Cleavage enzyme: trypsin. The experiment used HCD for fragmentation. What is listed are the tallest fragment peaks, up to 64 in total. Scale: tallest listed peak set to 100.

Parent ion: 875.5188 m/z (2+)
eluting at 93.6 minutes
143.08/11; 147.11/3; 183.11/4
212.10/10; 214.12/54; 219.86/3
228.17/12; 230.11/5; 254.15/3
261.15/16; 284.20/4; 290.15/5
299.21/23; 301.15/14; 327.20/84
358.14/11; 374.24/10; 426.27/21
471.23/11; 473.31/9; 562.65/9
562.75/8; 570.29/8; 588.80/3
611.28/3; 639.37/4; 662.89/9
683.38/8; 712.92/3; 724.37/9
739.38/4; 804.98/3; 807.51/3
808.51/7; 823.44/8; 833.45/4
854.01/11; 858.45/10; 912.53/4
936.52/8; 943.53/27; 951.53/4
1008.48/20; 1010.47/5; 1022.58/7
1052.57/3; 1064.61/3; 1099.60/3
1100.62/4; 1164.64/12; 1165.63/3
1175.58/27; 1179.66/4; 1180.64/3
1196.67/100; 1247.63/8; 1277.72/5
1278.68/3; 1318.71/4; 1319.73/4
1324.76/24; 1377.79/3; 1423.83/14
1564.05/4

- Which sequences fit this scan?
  {"(+43.01)-VAIVKPGVPMEIVLNK": "very strong"}

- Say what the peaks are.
  m/z 147.11: y(1)
m/z 261.15: y(2)
m/z 374.24: y(3)
m/z 473.31: y(4)
m/z 943.53: y(8)
m/z 1196.67: y(11)
m/z 1324.76: y(12)
m/z 662.89: y(12)++
m/z 1423.83: y(13)
m/z 143.08: b(1)
m/z 214.12: b(2)
m/z 327.20: b(3)
m/z 426.27: b(4)
m/z 807.51: b(8)
m/z 1164.64: b(11)
m/z 1277.72: b(12)
m/z 639.37: b(12)++
m/z 299.21: a(3)
m/z 228.17: int. VK
m/z 254.15: int. PGV
m/z 284.20: int. AIV
m/z 358.14: int. PME
m/z 471.23: int. PMEI
m/z 570.29: int. PMEIV
m/z 611.28: int. PGVPME

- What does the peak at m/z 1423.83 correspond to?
  m/z 1423.83 is assigned as y(13), that is, the last 13 residues (VKPGVPMEIVLNK), charge 1+.

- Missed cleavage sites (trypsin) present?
  None were missed.

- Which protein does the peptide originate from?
  Hypoxia up-regulated protein 1 (HYOU1, Q9Y4L1), residues 47 to 62.

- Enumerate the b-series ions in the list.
  b1, b2, b3, b4, b8, b11 and b12.